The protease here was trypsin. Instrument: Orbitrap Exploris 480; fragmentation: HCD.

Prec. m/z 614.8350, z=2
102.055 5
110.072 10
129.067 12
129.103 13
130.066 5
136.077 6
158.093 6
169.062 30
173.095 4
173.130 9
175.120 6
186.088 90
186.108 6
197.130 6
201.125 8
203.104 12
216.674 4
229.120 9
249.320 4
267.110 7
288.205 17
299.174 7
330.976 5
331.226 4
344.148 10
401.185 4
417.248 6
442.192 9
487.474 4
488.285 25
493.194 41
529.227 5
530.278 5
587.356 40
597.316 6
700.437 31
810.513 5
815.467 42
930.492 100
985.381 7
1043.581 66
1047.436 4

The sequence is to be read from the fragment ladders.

Given a precursor m/z of 614.8350 and a charge of 2+, the neutral mass equals 1227.655 Da.

y ladder from the C-terminus, baseline water + proton = 19.018:
y1 175.120: +156.102 = R
y2 288.205: +113.085 = L/I
y3 417.248: +129.043 = E
y4 488.285: +71.037 = A
y5 587.356: +99.071 = V
y6 700.437: +113.081 = L/I
y7 815.467: +115.030 = D
y8 930.492: +115.025 = D
y9 1043.581: +113.089 = L/I
Going from the last y ion to the whole peptide (MH+): 185.08 = a gap that may be A + N, or G + Q (this step gives no order)

From a start of one proton (1.007), the b ions read from the N-terminal end:
b2 186.088: +185.081 = a gap that may be A + N, or G + Q (this step gives no order)
b3 299.174: +113.086 = L/I
b5 529.227: +230.053 = tentatively D + D

These steps get as far as [185.081]LDDLVAELR, leaving the gaps open. L = Leu or Ile.

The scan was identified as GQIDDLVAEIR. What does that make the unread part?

The gap of 185.081 is GQ, calculated 185.080.
Whole peptide: calculated 1227.646 Da, measured 1227.655.

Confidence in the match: near certain, 99%
Ion assignments:
- E immonium, 102.06
- a2+, 158.09
- b2-NH3+, 169.06
- y1+, 175.12
- b2+, 186.09
- internal-ID-CO, 201.13
- internal-ID, 229.12
- y2+, 288.21
- b3+, 299.17
- internal-IDD, 344.15
- y3+, 417.25
- y4+, 488.29
- b5+, 529.23
- y5+, 587.36
- y6+, 700.44
- y7+, 815.47
- y8+, 930.49
- y9+, 1043.58